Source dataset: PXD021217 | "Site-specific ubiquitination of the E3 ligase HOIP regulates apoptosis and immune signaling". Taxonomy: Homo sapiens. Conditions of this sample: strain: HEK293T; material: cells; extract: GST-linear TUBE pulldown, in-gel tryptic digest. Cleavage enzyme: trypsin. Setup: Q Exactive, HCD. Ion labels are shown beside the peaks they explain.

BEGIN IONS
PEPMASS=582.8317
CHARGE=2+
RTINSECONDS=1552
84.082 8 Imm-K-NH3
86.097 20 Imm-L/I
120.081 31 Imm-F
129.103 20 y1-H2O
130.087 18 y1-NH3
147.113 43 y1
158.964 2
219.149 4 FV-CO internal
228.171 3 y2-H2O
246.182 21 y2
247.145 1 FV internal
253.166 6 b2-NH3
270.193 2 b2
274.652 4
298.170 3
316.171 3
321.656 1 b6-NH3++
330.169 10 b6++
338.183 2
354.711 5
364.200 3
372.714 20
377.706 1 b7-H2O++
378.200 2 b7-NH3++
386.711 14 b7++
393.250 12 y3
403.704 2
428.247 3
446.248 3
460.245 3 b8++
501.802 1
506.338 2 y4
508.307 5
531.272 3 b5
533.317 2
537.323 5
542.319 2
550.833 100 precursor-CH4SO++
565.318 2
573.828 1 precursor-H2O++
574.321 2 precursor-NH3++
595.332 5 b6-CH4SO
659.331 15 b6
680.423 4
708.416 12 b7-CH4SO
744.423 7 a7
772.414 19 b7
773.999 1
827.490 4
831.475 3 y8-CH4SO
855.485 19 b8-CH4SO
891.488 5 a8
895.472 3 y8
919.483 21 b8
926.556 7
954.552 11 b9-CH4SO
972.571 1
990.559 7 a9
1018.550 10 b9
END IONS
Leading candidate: LRGGM(+15.99)QIFVK, near certain, 99%
Modifications: oxidation on M5
Molecular formula: C52H89N15O13S
Error: +0.3 ppm
Explained intensity: 84%
Bonds covered: 6 of 9
Measured neutral mass: 1163.649 Da
Order taken from the database: L1-R2, G3-M5